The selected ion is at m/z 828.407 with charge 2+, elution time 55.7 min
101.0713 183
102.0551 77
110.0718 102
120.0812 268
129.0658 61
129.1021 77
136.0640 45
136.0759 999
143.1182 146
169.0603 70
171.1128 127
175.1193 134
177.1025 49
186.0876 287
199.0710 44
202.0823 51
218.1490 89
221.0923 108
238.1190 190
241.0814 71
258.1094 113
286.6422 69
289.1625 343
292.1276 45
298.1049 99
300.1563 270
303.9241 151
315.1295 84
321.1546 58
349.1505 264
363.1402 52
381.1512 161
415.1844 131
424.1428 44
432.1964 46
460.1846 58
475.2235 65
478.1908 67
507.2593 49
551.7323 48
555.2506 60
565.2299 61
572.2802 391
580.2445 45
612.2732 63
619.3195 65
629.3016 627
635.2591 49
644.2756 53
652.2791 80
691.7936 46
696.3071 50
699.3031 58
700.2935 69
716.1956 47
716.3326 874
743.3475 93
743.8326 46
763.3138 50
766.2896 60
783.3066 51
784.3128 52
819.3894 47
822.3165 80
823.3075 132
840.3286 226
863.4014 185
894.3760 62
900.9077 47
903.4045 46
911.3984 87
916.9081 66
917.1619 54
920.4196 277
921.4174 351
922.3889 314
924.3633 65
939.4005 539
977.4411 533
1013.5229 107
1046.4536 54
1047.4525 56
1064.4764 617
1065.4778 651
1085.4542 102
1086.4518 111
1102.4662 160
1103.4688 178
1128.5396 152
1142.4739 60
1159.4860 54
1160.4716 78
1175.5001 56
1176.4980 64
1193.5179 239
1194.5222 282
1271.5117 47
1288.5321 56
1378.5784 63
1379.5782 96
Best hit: AVEDIDGTHVC[Carbamidomethyl]QLAK - very likely
Formula: C69H114N20O25S
Calculated mass: 1654.7985 Da
Bonds covered: 7 of 14
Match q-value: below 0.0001
Protein's organism: Mus musculus
Measured neutral mass: 1654.799 Da
Order not fixed by the main ion series: A1-V2, G7-V10, C11-L13, A14-K15
Matched peaks:
| m/z | ion |
|---|---|
| 218.15 | y2 |
| 619.32 | y5 |
| 1013.52 | y9 |
| 507.26 | y9++ |
| 1128.54 | y10 |
| 743.35 | y13++ |
| 171.11 | b2 |
| 300.16 | b3 |
| 415.18 | b4 |
| 129.10 | y1-H2O |
| 920.42 | b9-H2O |
| 143.12 | a2 |
| 819.39 | precursor-H2O++ |
| 101.07 | imm. Q |
| 102.06 | imm. E |
| 110.07 | imm. H |
Likely co-fragmented peptide: QDHPSSMGVYGQESGGFSGPGENR, 3+, precursor 827.36. Ions: y1 175.12, y2 289.16, b3 381.15, y4 475.22, b5 565.23, y5 572.28, y6 629.30, y7 716.33, b7 783.31, b8 840.33, y8 863.40, b9 939.40, y10 977.44, y11 1064.48, b11 1159.49, y12 1193.52

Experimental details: The sample was sourced from Mus musculus. Recorded for this sample: genotype: wild type; health: healthy. The protein sample was treated with trypsin for digestion. Instrument and fragmentation method: Q Exactive HF-X, HCD.